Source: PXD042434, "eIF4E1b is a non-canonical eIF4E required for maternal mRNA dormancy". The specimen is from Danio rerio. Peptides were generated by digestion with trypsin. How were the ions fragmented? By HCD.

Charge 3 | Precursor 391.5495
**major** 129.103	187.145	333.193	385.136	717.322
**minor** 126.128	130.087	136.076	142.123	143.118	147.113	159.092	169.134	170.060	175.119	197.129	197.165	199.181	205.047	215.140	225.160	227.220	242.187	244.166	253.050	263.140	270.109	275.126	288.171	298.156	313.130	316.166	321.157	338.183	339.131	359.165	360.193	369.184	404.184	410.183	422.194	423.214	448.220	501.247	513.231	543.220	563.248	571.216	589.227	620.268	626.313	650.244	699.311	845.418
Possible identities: {"TIIKPGDDWK": "confident"}
Mods: none; Calculated monoisotopic mass: 1171.6237 Da; Backbone bonds with an ion: 8 of 9; Species: Danio rerio; Precursor neutral mass: 1171.627 Da; Peptide ends: one end was not made by the enzyme; Order taken from the database: T1-I2
Peak identities: [(129.103, "y1-H2O+"), (130.087, "y1-NH3+"), (147.113, "y1+"), (159.092, "immonium W"), (187.145, "a2+"), (197.129, "b2-H2O+"), (215.140, "b2+"), (242.187, "int(IK)"), (270.109, "int(PGD)"), (316.166, "y2-NH3+"), (333.193, "y2+"), (359.165, "y6++"), (385.136, "int(PGDD)"), (423.214, "y7++"), (448.220, "y3+"), (563.248, "y4+"), (571.216, "int(PGDDW)"), (620.268, "y5+"), (699.311, "y6-H2O+"), (717.322, "y6+"), (845.418, "y7+")]